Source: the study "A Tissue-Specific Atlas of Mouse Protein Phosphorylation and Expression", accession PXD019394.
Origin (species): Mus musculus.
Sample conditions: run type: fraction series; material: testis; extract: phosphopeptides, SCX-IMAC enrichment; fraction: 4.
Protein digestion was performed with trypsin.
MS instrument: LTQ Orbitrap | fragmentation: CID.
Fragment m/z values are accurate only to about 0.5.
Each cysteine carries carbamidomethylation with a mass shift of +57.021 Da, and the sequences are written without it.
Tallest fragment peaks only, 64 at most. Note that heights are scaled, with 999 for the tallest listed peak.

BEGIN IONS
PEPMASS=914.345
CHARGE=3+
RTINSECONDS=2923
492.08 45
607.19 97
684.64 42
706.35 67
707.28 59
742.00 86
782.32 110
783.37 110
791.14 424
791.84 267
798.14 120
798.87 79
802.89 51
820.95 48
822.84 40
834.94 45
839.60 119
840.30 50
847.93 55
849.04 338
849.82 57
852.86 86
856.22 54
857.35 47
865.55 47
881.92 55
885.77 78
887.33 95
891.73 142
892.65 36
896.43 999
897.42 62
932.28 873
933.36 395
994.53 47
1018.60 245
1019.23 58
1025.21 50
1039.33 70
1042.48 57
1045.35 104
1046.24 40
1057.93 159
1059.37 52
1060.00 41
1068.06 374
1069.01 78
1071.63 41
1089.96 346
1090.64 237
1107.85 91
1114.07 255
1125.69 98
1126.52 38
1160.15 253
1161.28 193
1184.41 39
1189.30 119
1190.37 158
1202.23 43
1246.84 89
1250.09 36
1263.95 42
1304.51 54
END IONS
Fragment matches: b(16)-H2O++ at 896.43, y(9)+ at 932.28, b(14)++ at 791.14, y(9)+ iso1 at 933.36, b(19)++ at 1068.06, b(15)++ at 849.04, b(18)++ at 1018.60, y(22)++ or b(22)++ at 1189.30, b(14)-H2O++ at 782.32, y(10)+ at 1045.35, b(20)++ at 1125.69, y(6)+ at 607.19, b(23)++ at 1246.84, b(13)++ at 742.00, y(7)+ at 706.35, b(24)++ at 1304.51, y(5)+ at 492.08, y(10)+ iso1 at 1046.24
Candidate: FSEMMDHMGGDEDVDLPEVDGADDD
Certainty: 99%
Mods: none | Chemical formula: C110H161N27O49S3 | Intensity explained: 52% | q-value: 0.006 | Order taken from the database: F1-D13, P17-E18, G21-D23